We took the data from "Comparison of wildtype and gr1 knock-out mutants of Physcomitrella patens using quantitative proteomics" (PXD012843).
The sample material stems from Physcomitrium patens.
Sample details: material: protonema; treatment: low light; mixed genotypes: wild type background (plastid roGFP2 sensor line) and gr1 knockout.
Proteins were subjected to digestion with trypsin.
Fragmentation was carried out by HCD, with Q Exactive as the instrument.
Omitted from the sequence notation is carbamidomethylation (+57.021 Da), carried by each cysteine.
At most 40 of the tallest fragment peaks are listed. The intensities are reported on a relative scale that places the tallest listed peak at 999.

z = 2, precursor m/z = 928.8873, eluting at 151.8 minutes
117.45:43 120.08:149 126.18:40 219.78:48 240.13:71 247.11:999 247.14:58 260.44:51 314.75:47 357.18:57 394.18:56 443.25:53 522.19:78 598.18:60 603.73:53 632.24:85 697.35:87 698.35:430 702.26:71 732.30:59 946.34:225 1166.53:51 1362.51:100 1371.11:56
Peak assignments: 247.11 -> y2 | 394.18 -> y3 | 702.26 -> b5 | 946.34 -> b7 | 522.19 -> b8(2+) | 603.73 -> b9(2+) | 632.24 -> b10(2+) | 732.30 -> b12(2+) | 120.08 -> Imm-F
Best match: FQHCEEDPYGVTFPM (prob. 0.99)
Calculated monoisotopic mass: 1855.7546 Da; Error: +3.0 ppm; Backbone bonds with an ion: 7 of 14; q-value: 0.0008; Source protein: GDSL-like lipase (gdslll, Q4A3V3); Location: 55-69; Protein's organism: Physcomitrium patens; Measured neutral mass: 1855.760 Da